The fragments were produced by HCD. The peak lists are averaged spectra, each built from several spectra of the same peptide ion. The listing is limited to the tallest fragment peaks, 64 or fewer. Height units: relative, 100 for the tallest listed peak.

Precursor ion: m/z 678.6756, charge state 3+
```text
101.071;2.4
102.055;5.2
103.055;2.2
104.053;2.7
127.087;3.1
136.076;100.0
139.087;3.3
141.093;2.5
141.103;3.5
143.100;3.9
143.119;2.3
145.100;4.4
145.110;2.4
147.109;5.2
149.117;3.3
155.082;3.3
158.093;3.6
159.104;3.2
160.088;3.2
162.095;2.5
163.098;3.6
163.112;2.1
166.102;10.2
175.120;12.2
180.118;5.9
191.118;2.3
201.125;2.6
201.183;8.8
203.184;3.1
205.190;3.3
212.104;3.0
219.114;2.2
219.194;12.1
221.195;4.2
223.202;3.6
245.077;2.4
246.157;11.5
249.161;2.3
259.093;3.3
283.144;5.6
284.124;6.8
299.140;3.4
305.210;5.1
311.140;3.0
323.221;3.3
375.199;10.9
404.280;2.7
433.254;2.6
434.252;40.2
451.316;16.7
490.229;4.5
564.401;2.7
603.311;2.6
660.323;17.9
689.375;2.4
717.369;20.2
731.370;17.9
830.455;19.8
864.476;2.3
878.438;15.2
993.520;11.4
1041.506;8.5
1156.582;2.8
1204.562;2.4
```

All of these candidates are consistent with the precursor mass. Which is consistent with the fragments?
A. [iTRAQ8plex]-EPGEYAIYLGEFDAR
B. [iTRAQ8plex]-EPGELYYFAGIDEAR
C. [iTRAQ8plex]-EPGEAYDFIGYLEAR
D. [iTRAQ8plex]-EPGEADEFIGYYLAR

B, sequence [iTRAQ8plex]-EPGELYYFAGIDEAR. The b and y ions that match come to 4 for A, 15 for B, 5 for C and 5 for D.

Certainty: firm, 99%
Fragment matches: 136.08 immonium Y, 434.25 b1, 717.37 b4, 830.46 b5, 731.37 y7, 660.32 y6, 878.44 y8, 175.12 y1, 246.16 y2, 993.52 b6, 375.20 y3, 1041.51 y9, 284.12 int(PGE), 283.14 int(YF-CO), 102.06 immonium E, 305.21 cleaved tag, 490.23 y4, 158.09 y1-NH3, 155.08 int(PG), 127.09 int(PG-CO), 311.14 int(YF), 1156.58 b7, 603.31 y5, 245.08 int(DE), 689.38 a4, 1204.56 y10, 191.12 int(FA-CO), 219.11 int(FA)